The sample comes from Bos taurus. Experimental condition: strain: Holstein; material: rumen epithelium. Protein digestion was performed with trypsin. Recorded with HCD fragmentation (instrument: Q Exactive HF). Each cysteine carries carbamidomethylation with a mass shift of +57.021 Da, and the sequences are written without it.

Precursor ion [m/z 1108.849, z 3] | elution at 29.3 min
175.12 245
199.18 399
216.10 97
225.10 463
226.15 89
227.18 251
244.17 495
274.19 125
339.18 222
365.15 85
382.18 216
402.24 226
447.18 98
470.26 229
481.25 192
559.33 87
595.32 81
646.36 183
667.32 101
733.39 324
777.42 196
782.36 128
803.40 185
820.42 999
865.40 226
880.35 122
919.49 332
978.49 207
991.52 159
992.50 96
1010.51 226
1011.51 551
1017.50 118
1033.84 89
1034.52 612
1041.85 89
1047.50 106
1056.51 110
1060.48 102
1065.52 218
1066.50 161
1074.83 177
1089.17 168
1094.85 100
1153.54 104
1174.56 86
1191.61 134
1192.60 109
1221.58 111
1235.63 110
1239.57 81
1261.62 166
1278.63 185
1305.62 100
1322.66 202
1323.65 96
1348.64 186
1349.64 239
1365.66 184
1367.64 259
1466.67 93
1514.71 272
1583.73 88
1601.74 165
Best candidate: LLEGEDAHLSSSQFSSGSQSSRDVSSSR[Deamidated]QVR
P(correct): 0.85
Also possible: something unlisted, 0.15
Modified residues: citrullination on R28 | Molecular formula: C134H218N44O55 | Calculated monoisotopic mass: 3323.5614 Da | Share of listed intensity explained: 49% | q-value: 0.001 | Protein match: Keratin, type I cytoskeletal 14 (KRT14, P05785) | Residues: 40-70 | Organism: Bos taurus | Precursor neutral mass: 3323.525 Da | Order not shown by the fragments: E3-H8, S16-R22
Fragment matches:
- 175.12: y1
- 274.19: y2
- 402.24: y3
- 559.33: y4
- 646.36: y5
- 733.39: y6
- 820.42: y7
- 919.49: y8
- 1034.52: y9
- 227.18: b2
- 865.40: b8
- 978.49: b9
- 1065.52: b10
- 1239.57: b12
- 1367.64: b13
- 1514.71: b14
- 1601.74: b15
- 803.40: y7-17
- 1017.50: y9-17
- 1047.50: b10-18
- 1221.58: b12-18
- 1349.64: b13-18
- 1583.73: b15-18
- 199.18: a2
- 216.10: int(SQ)